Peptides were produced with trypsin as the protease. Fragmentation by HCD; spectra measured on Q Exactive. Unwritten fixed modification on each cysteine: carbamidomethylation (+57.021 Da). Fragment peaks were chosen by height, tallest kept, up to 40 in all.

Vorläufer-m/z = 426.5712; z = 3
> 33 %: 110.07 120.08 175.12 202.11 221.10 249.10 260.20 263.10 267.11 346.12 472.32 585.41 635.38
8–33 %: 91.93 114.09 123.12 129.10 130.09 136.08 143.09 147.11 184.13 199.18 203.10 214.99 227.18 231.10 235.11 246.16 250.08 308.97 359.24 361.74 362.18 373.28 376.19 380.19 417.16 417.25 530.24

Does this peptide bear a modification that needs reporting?
Nope.

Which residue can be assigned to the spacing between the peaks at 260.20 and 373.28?
Subtraction gives 113.08, which matches the residue mass of leucine or isoleucine (L/I) (113.08).

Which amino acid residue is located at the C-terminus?
K = lysine.

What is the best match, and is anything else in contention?
TEDALIDFLLK
Estimated probability: 0.99

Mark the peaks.
120.08 F immonium, 129.10 y1-H2O, 130.09 y1-NH3, 147.11 y1, 203.10 a2, 231.10 b2, 260.20 y2, 346.12 b3, 373.28 y3, 376.19 int IDF, 417.16 b4, 530.24 b5, 635.38 y5

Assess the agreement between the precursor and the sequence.
Expected m/z 426.5711; deviation +0.2 ppm.

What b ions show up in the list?
b2, b3, b4 and b5.

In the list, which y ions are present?
y1, y2, y3 and y5.